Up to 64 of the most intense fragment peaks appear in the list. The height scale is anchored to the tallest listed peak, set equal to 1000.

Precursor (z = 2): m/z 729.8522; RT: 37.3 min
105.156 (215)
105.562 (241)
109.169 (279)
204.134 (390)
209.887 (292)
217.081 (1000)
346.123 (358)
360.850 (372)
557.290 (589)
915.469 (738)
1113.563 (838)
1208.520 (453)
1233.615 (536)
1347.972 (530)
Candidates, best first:
#1 TDEPTGEPESLVGK | good, 90%
Formula: C61H99N15O26 | Monoisotopic mass: 1457.6886 Da | Intensity explained: 57% | Bonds covered: 4 of 13 | Precursor neutral mass: 1457.690 Da
Labelled peaks: y2 = 204.134; y9 = 915.469; y11 = 1113.563; y11++ = 557.290; b2 = 217.081; b3 = 346.123

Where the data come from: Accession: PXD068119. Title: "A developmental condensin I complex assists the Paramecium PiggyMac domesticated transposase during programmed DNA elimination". Material from Paramecium tetraurelia was analysed. Proteolysis was carried out with trypsin. MS/MS acquired on timsTOF Pro 2.